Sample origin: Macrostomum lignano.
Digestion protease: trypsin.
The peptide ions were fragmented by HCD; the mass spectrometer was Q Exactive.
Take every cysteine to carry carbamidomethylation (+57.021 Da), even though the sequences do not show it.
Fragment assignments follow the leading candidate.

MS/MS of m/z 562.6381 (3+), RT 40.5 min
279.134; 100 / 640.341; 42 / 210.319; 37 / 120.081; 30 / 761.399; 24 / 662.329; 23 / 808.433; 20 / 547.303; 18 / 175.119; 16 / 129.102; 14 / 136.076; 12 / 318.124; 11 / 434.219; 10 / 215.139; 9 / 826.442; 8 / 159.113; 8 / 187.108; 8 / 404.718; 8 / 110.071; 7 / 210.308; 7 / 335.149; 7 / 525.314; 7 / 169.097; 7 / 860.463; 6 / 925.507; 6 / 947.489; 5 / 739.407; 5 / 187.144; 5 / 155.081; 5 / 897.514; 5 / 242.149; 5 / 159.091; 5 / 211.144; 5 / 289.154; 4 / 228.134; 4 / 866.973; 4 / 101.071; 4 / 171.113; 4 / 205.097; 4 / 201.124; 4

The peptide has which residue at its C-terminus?
It is arginine (R).

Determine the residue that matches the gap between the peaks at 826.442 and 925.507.
Delta = 99.065; match: valine (V) (residue mass 99.068).

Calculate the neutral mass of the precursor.
First m/z − 1.00728, then × 3: 1684.892 Da.

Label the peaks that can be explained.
{"175.12": "y(1)", "335.15": "y(2)", "434.22": "y(3)", "547.30": "y(4)", "662.33": "y(5)", "761.40": "y(6)", "860.46": "y(7)", "947.49": "y(8)", "525.31": "b(5)", "640.34": "b(6)", "739.41": "b(7)", "826.44": "b(8)", "925.51": "b(9)", "318.12": "y(2)-NH3", "120.08": "b(2)-NH3++", "808.43": "b(8)-H2O", "404.72": "b(8)-H2O++", "897.51": "a(9)", "159.11": "int. VS-CO", "169.10": "int. VS-H2O", "187.11": "int. VS"}

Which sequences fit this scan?
RVPTADVSVVDLVCR [almost certain]

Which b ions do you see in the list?
b5, b6, b7, b8 and b9.

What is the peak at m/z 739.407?
That peak, m/z 739.407, is b(7): the first 7 residues (RVPTADV), charge 1+.

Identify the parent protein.
Uncharacterized protein (BOX15_Mlig029440g2, A0A267F303), residues 234 to 248; the same sequence is also encoded elsewhere (other genes: 1).